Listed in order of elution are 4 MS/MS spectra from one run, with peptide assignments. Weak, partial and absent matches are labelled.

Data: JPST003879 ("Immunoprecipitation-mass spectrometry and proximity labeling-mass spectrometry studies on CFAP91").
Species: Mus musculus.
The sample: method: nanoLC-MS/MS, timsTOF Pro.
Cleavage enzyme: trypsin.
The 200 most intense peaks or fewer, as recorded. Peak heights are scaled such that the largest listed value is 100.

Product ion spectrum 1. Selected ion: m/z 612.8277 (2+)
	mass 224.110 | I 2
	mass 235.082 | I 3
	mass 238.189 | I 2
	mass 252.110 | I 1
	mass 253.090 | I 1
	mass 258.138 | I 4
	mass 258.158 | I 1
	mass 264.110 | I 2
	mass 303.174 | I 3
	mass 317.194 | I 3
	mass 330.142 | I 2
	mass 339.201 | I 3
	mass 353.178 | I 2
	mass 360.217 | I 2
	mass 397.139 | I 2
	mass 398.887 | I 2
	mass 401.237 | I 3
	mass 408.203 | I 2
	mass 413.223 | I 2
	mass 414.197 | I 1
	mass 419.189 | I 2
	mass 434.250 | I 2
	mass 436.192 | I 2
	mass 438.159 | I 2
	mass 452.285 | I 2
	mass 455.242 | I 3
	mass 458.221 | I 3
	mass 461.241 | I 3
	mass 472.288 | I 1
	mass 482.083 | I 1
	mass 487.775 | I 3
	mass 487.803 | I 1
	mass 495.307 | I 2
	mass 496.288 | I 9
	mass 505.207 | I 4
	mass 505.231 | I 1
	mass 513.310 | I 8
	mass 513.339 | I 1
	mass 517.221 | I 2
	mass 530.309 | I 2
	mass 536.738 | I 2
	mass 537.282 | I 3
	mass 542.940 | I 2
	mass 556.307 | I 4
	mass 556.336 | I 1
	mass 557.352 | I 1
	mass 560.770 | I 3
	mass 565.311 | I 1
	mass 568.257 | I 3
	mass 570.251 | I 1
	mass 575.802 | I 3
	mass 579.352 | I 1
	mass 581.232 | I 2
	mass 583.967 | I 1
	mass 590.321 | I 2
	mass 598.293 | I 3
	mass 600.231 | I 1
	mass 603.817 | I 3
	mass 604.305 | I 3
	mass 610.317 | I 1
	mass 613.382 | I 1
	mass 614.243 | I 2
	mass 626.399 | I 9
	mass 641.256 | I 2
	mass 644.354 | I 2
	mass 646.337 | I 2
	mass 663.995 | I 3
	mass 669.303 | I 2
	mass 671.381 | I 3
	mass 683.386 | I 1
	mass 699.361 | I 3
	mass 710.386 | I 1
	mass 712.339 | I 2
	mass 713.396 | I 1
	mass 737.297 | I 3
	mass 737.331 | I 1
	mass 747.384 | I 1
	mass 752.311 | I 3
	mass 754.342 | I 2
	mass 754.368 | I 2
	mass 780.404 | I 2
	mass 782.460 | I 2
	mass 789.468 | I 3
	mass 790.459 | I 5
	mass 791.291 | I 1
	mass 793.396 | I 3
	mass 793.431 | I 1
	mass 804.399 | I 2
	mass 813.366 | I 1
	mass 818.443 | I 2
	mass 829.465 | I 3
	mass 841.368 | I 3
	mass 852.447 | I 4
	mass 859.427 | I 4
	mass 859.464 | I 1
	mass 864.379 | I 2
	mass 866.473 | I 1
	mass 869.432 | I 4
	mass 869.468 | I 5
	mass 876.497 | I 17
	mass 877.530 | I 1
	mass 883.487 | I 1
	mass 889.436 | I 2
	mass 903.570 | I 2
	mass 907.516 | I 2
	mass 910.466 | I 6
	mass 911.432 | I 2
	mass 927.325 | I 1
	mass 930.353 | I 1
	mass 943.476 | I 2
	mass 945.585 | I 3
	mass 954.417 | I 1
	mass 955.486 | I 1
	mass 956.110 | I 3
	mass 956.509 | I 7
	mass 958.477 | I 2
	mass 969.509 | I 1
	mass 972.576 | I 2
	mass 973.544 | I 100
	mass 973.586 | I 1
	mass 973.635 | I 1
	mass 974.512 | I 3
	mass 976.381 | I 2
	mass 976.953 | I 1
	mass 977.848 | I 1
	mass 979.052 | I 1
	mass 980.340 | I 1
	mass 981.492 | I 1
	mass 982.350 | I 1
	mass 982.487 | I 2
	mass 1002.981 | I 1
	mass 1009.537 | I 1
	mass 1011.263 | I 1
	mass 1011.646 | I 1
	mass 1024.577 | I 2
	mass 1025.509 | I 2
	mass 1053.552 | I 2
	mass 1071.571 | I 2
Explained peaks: 973.544: y8; 876.497: y7; 496.288: y4-NH3; 626.399: y5; 513.310: y4; 956.509: y8-NH3; 789.468: y6; 461.241: int PSYL; 339.201: int PLQ; 303.174: y2; 604.305: p-NH3^2; 603.817: p-H2O^2; 224.110: a2; 436.192: b4; 712.339: b6; 452.285: int LPLQ; 252.110: b2; 859.464: y7-NH3
Ranked matches:
- (+57.02)-GHPSYLPLQR (50%)
- GH(+57.02)PSYLPLQR (25%)
- something else (25%)
The fragments leave the site open.

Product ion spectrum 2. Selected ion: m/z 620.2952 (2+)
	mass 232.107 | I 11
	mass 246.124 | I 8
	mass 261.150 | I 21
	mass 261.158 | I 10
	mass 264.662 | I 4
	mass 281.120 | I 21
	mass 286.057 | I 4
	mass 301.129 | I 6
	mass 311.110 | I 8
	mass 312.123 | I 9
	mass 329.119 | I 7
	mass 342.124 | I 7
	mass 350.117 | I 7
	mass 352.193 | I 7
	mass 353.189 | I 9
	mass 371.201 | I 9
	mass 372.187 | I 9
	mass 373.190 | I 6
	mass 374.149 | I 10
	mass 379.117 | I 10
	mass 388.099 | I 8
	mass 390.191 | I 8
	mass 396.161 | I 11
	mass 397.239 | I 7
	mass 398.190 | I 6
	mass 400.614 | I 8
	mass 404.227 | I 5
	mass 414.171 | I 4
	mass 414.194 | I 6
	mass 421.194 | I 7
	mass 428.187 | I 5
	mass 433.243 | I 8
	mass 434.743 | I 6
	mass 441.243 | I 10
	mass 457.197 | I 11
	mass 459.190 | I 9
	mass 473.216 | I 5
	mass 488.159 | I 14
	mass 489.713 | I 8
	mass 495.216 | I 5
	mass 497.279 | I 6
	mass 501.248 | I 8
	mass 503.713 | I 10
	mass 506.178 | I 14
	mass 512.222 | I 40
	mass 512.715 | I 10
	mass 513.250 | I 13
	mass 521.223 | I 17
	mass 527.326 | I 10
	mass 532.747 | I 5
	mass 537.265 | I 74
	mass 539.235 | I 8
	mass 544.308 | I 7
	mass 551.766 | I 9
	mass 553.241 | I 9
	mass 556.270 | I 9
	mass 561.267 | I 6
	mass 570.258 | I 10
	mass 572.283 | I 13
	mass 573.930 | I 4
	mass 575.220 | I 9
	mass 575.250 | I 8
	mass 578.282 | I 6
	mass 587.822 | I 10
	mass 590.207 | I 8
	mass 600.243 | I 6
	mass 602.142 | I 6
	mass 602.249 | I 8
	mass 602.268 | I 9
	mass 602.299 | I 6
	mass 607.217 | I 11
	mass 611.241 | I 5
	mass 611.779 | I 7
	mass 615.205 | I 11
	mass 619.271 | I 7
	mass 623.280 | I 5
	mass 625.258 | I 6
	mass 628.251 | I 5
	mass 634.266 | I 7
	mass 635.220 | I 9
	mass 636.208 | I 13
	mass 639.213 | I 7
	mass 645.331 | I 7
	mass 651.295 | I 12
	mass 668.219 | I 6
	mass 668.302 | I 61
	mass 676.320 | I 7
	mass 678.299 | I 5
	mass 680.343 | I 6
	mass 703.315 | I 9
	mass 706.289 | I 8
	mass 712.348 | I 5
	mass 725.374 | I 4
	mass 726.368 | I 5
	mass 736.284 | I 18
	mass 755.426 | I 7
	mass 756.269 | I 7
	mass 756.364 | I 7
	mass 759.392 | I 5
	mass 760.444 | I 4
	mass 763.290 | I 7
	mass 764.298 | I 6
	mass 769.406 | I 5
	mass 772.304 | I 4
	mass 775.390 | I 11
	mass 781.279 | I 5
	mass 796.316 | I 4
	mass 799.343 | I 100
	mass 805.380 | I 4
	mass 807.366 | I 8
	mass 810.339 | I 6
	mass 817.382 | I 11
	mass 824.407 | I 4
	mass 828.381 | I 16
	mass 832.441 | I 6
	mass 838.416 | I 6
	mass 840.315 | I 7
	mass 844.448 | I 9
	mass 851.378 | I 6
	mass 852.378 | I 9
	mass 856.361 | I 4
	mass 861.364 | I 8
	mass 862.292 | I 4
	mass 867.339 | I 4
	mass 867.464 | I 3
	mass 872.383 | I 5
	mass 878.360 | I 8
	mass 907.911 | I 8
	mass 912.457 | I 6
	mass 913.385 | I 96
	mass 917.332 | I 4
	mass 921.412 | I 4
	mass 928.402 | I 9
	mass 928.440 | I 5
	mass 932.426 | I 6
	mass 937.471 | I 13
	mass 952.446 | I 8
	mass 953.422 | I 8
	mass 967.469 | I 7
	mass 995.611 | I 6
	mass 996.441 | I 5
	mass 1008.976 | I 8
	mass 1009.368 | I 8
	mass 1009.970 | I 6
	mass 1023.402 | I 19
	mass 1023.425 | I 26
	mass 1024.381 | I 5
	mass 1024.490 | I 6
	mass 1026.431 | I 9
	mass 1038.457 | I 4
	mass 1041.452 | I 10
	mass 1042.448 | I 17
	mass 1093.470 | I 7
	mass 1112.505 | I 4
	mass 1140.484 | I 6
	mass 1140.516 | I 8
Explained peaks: 799.343: y6; 913.385: y7; 537.265: y4; 668.302: y5; 512.222: y8-H2O^2; 1023.425: y8-H2O; 521.223: y8^2; 572.283: b5; 457.197: y7^2; 374.149: int QNM; 441.243: b4; 1041.452: y8; 512.715: y8-NH3^2; 372.187: y3-H2O; 703.315: b6; 390.191: y3; 1140.516: y9; 611.779: p-NH3^2; 1093.470: b9; 473.216: int VQNM
Ranked matches:
- VVQNMMFE(+57.02)GK (65%)
- VVQNMMFEGK(+57.02) (5%)
- something else (30%)
The fragments leave the site open.

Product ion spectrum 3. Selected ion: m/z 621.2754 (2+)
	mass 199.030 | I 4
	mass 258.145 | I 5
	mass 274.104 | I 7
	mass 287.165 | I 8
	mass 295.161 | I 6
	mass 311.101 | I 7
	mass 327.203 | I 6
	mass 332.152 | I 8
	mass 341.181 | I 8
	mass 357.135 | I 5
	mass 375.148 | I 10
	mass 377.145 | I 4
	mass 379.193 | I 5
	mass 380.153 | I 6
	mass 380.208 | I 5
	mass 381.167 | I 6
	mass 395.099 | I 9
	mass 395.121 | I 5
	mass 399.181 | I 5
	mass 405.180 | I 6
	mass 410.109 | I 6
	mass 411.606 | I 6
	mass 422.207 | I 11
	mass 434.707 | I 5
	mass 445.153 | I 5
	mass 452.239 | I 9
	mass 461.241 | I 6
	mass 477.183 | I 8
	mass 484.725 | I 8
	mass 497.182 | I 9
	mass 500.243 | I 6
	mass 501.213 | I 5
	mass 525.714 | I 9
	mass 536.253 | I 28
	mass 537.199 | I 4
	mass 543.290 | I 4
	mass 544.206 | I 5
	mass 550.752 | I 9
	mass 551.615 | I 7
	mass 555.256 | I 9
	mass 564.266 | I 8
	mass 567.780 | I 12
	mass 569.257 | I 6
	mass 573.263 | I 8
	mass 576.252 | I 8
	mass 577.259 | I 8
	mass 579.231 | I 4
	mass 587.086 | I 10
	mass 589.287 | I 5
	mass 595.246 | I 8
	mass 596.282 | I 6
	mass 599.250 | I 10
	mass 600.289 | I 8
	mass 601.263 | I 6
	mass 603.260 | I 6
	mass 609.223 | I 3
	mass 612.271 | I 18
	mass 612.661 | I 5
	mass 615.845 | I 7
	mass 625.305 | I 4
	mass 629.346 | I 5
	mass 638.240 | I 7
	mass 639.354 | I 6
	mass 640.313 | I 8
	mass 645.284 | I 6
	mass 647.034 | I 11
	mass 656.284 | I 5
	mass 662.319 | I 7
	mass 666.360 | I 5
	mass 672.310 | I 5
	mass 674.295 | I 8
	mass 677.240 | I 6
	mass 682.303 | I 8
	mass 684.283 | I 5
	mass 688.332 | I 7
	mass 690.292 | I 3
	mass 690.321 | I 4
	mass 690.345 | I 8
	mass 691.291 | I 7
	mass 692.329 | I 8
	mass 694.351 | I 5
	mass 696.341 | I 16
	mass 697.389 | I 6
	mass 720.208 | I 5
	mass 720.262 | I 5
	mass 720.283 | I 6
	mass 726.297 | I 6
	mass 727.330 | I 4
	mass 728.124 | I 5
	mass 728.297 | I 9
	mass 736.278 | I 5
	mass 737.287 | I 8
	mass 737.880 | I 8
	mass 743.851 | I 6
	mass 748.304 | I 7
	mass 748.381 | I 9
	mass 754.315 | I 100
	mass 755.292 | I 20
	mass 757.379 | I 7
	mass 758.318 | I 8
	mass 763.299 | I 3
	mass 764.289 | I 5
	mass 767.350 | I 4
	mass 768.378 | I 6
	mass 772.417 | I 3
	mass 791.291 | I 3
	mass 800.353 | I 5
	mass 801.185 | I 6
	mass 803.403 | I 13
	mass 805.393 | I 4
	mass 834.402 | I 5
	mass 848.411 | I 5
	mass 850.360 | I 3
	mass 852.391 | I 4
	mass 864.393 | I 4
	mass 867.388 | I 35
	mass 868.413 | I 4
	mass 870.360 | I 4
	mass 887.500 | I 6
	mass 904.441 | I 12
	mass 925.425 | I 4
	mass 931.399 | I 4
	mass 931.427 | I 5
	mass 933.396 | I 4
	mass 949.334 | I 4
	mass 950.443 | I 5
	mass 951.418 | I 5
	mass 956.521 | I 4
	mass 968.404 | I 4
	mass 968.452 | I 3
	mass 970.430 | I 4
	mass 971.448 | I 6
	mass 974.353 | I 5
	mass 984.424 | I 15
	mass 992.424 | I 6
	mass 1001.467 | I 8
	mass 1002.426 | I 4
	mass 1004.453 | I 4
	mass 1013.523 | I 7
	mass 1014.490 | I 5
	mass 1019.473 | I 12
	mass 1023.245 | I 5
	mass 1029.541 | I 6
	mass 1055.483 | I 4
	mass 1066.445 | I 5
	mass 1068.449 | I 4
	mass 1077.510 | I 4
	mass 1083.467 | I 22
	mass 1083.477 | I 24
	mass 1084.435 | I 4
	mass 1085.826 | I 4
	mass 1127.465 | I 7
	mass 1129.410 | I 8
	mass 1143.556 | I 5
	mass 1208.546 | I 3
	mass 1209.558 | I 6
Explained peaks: 754.315: y5; 867.388: y6; 536.253: y4; 1083.477: y8; 612.271: p-H2O^2; 803.403: y6-CH4SO; 1019.473: y8-CH4SO; 422.207: y3; 375.148: b4; 484.725: y7^2; 737.287: y5-NH3; 274.104: b3; 405.180: y3-NH3; 569.257: y9-NH3^2; 357.135: b4-H2O; 950.443: y7-H2O; 258.145: y2-NH3; 1066.445: y8-NH3; 951.418: y7-NH3; 690.321: y5-CH4SO; 850.360: y6-NH3; 968.452: y7
Ranked matches:
- SADTLW(+31.99)NM(+15.99)QK (90%)
Error: -2.5 ppm | From protein: L-lactate dehydrogenase C chain (Ldhc, P00342) | Protein's organism: Mus musculus | Stretches of unproven order: S1-A2, M8-K10

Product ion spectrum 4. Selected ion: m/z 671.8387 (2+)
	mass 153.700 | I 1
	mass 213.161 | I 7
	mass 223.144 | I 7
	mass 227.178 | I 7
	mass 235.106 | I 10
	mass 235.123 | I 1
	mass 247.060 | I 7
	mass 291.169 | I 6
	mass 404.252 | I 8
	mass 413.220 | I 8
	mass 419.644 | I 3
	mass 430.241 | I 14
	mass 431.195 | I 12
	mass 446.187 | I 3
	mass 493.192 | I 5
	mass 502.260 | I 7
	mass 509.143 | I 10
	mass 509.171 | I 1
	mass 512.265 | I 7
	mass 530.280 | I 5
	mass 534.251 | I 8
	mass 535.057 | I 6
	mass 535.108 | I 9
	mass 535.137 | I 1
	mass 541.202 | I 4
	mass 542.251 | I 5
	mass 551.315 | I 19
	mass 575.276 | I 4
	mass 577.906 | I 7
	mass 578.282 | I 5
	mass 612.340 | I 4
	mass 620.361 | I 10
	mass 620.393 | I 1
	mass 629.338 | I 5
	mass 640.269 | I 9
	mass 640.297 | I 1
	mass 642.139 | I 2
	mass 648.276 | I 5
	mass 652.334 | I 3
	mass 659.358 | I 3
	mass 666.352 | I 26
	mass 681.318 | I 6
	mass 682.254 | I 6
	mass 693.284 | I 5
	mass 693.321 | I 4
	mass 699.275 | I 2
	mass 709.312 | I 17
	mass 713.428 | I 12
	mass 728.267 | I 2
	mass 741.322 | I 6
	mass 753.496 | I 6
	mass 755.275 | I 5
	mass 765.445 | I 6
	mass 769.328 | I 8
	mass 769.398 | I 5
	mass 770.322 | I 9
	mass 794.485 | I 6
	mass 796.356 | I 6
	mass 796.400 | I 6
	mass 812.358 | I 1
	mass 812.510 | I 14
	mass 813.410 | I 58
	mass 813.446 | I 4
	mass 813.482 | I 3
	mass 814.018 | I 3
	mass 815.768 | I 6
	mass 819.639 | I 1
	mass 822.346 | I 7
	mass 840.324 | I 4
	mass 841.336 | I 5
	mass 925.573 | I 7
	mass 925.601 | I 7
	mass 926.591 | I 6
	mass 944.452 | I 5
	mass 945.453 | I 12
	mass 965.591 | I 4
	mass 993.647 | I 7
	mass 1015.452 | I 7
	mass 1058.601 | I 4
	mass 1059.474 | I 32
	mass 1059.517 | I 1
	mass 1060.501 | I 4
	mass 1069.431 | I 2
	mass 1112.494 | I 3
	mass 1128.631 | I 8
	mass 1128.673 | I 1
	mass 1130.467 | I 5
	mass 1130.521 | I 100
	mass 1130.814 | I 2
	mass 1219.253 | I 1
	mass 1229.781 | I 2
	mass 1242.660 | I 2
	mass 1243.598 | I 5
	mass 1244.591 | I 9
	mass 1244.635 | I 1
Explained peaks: none
Ranked matches: no reliable match